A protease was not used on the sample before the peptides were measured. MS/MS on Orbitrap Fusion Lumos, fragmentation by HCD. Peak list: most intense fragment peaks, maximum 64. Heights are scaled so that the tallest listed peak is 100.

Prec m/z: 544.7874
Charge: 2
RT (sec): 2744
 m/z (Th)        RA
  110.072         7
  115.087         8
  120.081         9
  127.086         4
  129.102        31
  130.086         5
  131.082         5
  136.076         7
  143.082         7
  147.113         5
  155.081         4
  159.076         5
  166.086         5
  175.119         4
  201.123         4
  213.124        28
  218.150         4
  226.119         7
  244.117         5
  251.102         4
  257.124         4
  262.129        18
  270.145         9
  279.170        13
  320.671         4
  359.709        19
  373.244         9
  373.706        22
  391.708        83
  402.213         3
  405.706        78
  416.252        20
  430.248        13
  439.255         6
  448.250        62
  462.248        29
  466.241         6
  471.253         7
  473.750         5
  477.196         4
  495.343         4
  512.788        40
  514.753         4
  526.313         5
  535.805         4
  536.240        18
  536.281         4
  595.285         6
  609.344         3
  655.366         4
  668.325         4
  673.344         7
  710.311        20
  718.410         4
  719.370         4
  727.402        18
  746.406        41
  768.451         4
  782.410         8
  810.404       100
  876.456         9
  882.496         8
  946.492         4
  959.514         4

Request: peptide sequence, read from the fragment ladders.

The 2+ precursor ion, m/z 544.7874, has neutral mass 1087.560 Da.

y ladder (C-terminus first), start = water + proton (19.018):
y1 166.086: +147.068 = F
y2 279.170: +113.084 = L/I
y ion 719.370: +440.200 = residues not identified by this step
y ion 946.492: +227.122 = perhaps A + R, or L/I + N, or Q + V (order unknown)
Remaining mass between the last y ion and MH+: 142.08 = perhaps A + A

Series: b; read from: N-terminus; start: a proton (1.007):
b2 143.082: +142.075 = perhaps A + A
b3 257.124: +114.042 = N
b5 526.313: +269.189 = perhaps L/I + R (order unknown)
b6 673.344: +147.031 = M(+15.99)
b7 810.404: +137.060 = H
Remainder from the last b ion to MH+ minus water: 260.15 = perhaps F + L/I (order unknown)

Given the precursor mass, the b ion at 257.124 and the y ion at 719.370 break bonds that are 113.08 apart: L/I
Given the precursor mass, the b ion at 526.313 and the y ion at 719.370 break bonds that are 156.11 apart: R

Partial sequence: {142.075}NLRM[Oxidation]HLF. I and L are not distinguished.

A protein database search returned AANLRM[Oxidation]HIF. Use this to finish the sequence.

142.075 = AA (calculated 142.074)
Peptide mass: 1087.560 Da (calculated).

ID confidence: 99%
Ions assigned: 166.09 (y1), 279.17 (y2), 719.37 (y5), 946.49 (y7), 473.75 (y7++), 143.08 (b2), 257.12 (b3), 526.31 (b5), 673.34 (b6), 810.40 (b7), 405.71 (b7++), 462.25 (b8++), 655.37 (y5-CH4SO), 768.45 (y6-CH4SO), 882.50 (y7-CH4SO), 609.34 (b6-CH4SO), 746.41 (b7-CH4SO), 115.09 (a2), 782.41 (a7), 512.79 (precursor-CH4SO++), 110.07 (immonium H), 120.08 (immonium F)